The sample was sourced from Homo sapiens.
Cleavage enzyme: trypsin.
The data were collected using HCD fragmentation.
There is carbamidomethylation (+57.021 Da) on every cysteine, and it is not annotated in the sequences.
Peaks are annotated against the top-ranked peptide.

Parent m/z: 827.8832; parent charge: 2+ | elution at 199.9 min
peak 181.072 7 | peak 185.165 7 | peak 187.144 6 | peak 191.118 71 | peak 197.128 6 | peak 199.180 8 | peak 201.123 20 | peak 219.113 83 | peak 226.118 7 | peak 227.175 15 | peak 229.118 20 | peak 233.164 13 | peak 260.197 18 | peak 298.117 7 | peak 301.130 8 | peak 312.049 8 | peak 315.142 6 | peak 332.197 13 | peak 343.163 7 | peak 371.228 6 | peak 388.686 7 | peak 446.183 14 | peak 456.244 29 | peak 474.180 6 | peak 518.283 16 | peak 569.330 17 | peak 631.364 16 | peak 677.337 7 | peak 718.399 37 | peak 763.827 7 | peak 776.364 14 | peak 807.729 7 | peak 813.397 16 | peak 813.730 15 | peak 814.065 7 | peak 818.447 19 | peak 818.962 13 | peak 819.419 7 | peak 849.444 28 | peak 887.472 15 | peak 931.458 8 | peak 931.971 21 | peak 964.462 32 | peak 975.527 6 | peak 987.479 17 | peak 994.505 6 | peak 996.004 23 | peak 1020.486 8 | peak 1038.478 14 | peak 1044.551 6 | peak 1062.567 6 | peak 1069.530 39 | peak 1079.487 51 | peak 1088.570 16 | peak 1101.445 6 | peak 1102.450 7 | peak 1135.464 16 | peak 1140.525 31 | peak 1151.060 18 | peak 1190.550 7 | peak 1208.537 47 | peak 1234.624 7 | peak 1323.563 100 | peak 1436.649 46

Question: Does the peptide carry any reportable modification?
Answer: No reportable modification.

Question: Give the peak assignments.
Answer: 1323.56: y(11) | 219.11: b(2) | 191.12: a(2) | 1079.49: y(9) | 1208.54: y(10) | 1436.65: y(12) | 718.40: y(6) | 964.46: y(8) | 849.44: y(7) | 201.12: internal SL | 229.12: internal LD | 260.20: y(2) | 631.36: y(5) | 518.28: y(4) | 332.20: b(3) | 371.23: y(3)-H2O

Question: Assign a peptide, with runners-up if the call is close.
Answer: AFLDEDDMSLEEIK (prob. 0.99)

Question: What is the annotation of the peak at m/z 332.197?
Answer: m/z 332.197 = b(3); the first 3 residues (AFL), charge 1+.

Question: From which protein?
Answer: Ankyrin repeat and LEM domain-containing protein 2 (ANKLE2, Q86XL3), residues 639 to 652.

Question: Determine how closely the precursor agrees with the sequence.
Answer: From the calculated m/z, 827.8795, an error of +4.5 ppm follows.

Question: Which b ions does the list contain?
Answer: b2 and b3.